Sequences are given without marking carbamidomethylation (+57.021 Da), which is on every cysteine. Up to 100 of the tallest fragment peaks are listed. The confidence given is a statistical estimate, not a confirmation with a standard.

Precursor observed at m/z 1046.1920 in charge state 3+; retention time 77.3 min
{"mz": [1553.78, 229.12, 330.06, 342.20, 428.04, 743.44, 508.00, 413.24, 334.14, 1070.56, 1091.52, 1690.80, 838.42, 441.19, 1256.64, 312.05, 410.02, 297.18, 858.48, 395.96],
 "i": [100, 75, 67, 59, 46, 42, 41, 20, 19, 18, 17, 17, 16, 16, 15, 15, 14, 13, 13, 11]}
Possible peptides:
- DLLAFDAPDLDLFHPAEVSPDDAIELAAR (good)
Theoretical neutral mass: 3135.5401 Da; Precursor mass error: +4.5 ppm; Matched intensity: 59%; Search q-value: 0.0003; Residues the ladder does not order: D1-L2, F5-H14, P15-E17, V18-S19, P20-D21, A23-R29
What each peak is: 229.12 -> b2; 334.14 -> AFD internal; 342.20 -> b3; 413.24 -> b4; 441.19 -> PDLD internal; 743.44 -> y7; 858.48 -> y8; 1070.56 -> y10; 1256.64 -> y12; 1553.78 -> y15

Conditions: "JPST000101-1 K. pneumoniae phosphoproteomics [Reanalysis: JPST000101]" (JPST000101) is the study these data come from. Source organism: Klebsiella pneumoniae. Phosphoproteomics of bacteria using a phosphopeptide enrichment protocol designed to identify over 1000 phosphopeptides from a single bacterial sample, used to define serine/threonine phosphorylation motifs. Recorded for this sample: extract: phosphopeptide enrichment. Digestion enzyme: trypsin. Instrument = TripleTOF 5600.